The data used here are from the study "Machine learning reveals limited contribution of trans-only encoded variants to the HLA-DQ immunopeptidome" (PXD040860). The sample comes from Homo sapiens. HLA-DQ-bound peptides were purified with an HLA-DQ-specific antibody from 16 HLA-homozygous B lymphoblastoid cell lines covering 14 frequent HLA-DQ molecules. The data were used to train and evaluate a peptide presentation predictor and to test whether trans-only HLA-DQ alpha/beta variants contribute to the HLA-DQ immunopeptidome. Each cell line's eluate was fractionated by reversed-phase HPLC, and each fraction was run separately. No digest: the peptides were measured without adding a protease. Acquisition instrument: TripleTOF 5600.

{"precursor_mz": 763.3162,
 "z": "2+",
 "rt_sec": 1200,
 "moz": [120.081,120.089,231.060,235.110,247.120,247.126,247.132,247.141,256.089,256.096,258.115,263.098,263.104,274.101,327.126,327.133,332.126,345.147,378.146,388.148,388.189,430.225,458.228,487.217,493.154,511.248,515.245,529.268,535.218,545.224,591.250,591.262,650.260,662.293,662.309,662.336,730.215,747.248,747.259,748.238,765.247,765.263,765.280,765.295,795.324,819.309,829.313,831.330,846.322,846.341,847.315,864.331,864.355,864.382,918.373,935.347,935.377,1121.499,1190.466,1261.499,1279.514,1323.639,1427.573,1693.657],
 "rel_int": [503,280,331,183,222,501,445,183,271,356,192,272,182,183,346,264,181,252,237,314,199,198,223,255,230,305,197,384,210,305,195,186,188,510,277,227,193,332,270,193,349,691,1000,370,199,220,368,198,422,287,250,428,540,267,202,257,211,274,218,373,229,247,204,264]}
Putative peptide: DDFDSNAVAGESALD - 0.90
Modified residues: none | Molecular formula: C62H92N16O29 | Theoretical neutral mass: 1524.6216 Da | Matched intensity: 32% | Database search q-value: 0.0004 | From protein: Importin-5 (IPO5, O00410) | Taxon: Homo sapiens | Measured neutral mass: 1524.618 Da | Residues the ladder does not order: F3-D4, S5-A7, G10-A13, L14-D15
Fragment matches:
- b7, 765.263
- y7, 662.293
- F immonium, 120.081
- y2, 247.126
- b8, 864.331
- b8-H2O, 846.322
- b13-H2O, 1261.499
- b2, 231.060
- int GES-H2O, 256.089
- b7-H2O, 747.259
- b8-NH3, 847.315
- b4, 493.154
- b13, 1279.514
- b12-H2O, 1190.466
- b9, 935.377
- b7-NH3, 748.238
- y6, 591.262
- int GES, 274.101